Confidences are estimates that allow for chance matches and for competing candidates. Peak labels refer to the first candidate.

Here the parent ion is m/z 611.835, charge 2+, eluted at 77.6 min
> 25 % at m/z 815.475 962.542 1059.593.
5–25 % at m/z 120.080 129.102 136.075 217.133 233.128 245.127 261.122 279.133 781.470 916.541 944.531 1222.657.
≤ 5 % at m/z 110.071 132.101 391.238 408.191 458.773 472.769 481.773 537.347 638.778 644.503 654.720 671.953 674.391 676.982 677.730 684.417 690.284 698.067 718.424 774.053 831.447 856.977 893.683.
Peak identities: y2 = 279.133 | y6 = 718.424 | y7 = 815.475 | y8 = 962.542 | y8²⁺ = 481.773 | y9 = 1059.593 | b2 = 261.122 | b3 = 408.191 | b7 = 831.447 | b8 = 944.531 | b8²⁺ = 472.769 | a2 = 233.128 | a8 = 916.541 | prec = 1222.657 | internal-PF-CO = 217.133 | internal-PF = 245.127 | internal-PGRLL = 537.347 | immonium F = 120.080 | immonium Y = 136.075
Match: YPFPGRLLPY
Estimated probability: 0.99
PTMs: none | Explained intensity: 89% | Protein: E3 ubiquitin-protein ligase TRIM68 (TRIM68, Q6AZZ1) | Position in protein: 452-461 | Residues the ladder does not order: G5-L7, P9-Y10

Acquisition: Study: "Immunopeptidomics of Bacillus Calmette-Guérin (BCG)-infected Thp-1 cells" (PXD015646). The experiment did not involve protease digestion of the sample. Spectra from Orbitrap Fusion Lumos.